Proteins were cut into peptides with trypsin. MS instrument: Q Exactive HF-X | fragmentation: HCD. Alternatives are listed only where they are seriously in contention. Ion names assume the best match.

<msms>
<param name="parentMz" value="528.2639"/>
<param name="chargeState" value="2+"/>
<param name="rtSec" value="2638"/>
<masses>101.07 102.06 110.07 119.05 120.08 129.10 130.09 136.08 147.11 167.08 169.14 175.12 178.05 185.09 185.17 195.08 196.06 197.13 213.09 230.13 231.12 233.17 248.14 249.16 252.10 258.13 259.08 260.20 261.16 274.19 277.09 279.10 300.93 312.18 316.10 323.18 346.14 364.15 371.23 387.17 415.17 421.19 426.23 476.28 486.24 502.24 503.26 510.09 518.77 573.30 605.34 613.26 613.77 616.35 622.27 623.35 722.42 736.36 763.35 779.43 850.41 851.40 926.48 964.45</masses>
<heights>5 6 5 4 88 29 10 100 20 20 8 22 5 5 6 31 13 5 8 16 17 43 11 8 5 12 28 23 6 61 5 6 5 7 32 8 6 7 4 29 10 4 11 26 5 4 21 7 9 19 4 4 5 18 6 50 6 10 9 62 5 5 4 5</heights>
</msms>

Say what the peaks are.
mz,ion
147.11,y(1) +K
260.20,y(2) +L
476.28,y(4) +SE
623.35,y(5) +F
722.42,y(6) +V
926.48,y(8) +M(ox)G
277.09,b(2) +EM(ox)
129.10,y(1)-H2O
130.09,y(1)-NH3
371.23,y(3)-H2O
230.13,y(4)-NH3++
605.34,y(5)-H2O
213.09,b(2)-CH4SO
259.08,b(2)-H2O
316.10,b(3)-H2O
415.17,b(4)-H2O
102.06,a(1)
346.14,int. FSE-H2O
364.15,int. FSE
120.08,immonium F

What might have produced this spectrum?
EM(ox)GVFSELK, 99%

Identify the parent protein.
GMP synthase [glutamine-hydrolyzing] (guaA, A0AB35FZ54, Leuconostoc gelidum), residues 29 to 37 (shared; other genes: 1).